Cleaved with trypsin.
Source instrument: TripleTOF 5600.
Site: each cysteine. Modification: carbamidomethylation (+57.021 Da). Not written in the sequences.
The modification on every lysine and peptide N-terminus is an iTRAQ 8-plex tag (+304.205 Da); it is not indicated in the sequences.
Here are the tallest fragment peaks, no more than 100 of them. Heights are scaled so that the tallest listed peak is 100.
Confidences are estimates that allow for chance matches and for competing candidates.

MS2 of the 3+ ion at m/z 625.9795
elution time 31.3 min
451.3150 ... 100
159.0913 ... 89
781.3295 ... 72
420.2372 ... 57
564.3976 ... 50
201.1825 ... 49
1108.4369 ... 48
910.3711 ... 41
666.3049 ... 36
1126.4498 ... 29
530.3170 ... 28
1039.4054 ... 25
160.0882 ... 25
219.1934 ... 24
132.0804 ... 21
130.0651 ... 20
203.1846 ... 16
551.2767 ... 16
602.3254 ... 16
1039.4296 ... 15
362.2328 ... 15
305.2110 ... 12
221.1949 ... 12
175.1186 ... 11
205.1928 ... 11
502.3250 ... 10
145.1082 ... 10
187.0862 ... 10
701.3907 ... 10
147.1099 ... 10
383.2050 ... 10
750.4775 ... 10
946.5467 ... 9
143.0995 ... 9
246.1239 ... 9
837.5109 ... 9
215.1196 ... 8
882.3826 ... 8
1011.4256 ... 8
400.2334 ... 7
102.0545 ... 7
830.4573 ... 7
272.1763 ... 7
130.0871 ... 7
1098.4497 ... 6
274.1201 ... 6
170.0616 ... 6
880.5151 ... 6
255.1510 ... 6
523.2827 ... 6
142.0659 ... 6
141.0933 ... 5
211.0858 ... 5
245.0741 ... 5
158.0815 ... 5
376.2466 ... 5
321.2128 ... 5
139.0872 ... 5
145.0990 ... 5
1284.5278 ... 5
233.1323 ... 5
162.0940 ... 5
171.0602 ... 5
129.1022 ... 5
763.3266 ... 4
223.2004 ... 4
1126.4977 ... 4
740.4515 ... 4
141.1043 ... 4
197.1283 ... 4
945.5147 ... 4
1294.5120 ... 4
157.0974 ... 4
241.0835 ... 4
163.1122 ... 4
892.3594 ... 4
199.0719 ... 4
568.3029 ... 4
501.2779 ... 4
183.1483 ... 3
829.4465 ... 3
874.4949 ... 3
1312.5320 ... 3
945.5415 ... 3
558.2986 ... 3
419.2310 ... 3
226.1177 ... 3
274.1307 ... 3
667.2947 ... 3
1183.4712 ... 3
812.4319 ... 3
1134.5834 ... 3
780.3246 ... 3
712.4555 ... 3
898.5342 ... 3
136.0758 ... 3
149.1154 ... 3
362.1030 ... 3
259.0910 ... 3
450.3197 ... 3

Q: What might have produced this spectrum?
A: DMDDEESWIK - 99%

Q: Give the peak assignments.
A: 451.3150 y1+, 564.3976 y2+, 750.4775 y3+, 837.5109 y4+, 420.2372 b1+, 551.2767 b2+, 666.3049 b3+, 781.3295 b4+, 910.3711 b5+, 1039.4054 b6+, 1126.4498 b7+, 1312.5320 b8+, 763.3266 b4-H2O+, 892.3594 b5-H2O+, 1108.4369 b7-H2O+, 1294.5120 b8-H2O+, 523.2827 a2+, 882.3826 a5+, 1011.4256 a6+, 1098.4497 a7+, 1284.5278 a8+, 245.0741 internal DE, 259.0910 internal EE, 102.0545 immonium E, 159.0913 immonium W, 305.2110 tag ion

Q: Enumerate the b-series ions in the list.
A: b1, b2, b3, b4, b5, b6, b7 and b8.